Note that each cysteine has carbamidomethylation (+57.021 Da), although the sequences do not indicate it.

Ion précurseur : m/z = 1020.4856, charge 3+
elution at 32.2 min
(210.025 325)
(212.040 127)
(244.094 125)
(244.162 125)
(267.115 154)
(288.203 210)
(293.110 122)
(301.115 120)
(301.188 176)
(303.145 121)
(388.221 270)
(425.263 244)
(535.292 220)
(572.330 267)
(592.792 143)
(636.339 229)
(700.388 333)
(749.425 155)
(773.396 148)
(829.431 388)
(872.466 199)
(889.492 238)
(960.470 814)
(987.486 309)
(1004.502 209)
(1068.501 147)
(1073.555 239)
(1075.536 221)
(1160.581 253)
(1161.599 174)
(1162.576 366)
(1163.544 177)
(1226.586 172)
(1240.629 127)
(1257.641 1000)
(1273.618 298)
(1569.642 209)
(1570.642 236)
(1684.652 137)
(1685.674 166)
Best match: (ac)-YRLPSNVDQSALSCSLSADGM(ox)LTFSGPK (prob. 0.30)
Precursor neutral mass: 3058.435 Da
Explained peaks: 244.094 -> ADG internal, 244.162 -> y2, 301.188 -> y3, 388.221 -> y4, 535.292 -> y5, 572.330 -> b4, 592.792 -> b10-H2O 2+, 636.339 -> y6, 749.425 -> y7, 773.396 -> b6, 872.466 -> b7, 987.486 -> b8, 1068.501 -> y10, 1162.576 -> y12-CH4SO, 1226.586 -> y12, 1273.618 -> b11

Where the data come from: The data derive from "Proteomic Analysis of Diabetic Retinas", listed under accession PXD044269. The sample under study is from Mus musculus. The sample: strain: C57BL/6J; material: retina; extract: global proteome (no glycan enrichment). Digestion enzyme: trypsin. Recorded with HCD fragmentation (instrument: LTQ Orbitrap Velos).